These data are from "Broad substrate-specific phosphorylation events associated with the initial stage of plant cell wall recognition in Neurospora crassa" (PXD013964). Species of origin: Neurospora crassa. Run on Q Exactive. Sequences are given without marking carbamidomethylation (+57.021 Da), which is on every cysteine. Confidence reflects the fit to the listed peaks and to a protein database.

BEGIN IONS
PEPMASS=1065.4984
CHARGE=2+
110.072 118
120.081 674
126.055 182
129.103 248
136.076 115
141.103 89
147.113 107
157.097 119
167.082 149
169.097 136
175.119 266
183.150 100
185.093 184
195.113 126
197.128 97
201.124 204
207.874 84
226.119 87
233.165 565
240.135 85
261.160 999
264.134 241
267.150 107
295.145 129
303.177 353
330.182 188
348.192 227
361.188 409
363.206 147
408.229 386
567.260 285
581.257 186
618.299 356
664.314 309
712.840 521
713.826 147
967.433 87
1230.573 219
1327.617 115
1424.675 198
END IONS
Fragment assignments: 175.12 [y1], 303.18 [y2], 618.30 [y4], 967.43 [y7], 261.16 [b2], 408.23 [b3], 567.26 [y9-H3PO4++], 1230.57 [y10-H3PO4], 1327.62 [y11-H3PO4], 664.31 [y11-H3PO4++], 1424.68 [y12-H3PO4], 712.84 [y12-H3PO4++], 233.17 [a2], 157.10 [int SP-CO], 167.08 [int SP-H2O], 185.09 [int SP], 195.11 [int PP], 201.12 [int IS], 267.15 [int FF-CO], 295.15 [int FF], 330.18 [int FIS-H2O], 348.19 [int FIS], 110.07 [imm H], 120.08 [imm F]
Peptide call: LFFISPPPS(+79.97)PPHDWEQR
Estimated probability: 99%
Other possibilities: none in contention
Modified residues: phosphorylation on S9 | Theoretical neutral mass: 2128.9772 Da | Mass error: +2.4 ppm | Observed mass: 2128.982 Da | Residues whose order the peaks leave open: L1-F2, I4-P10, P11-D13, W14-E15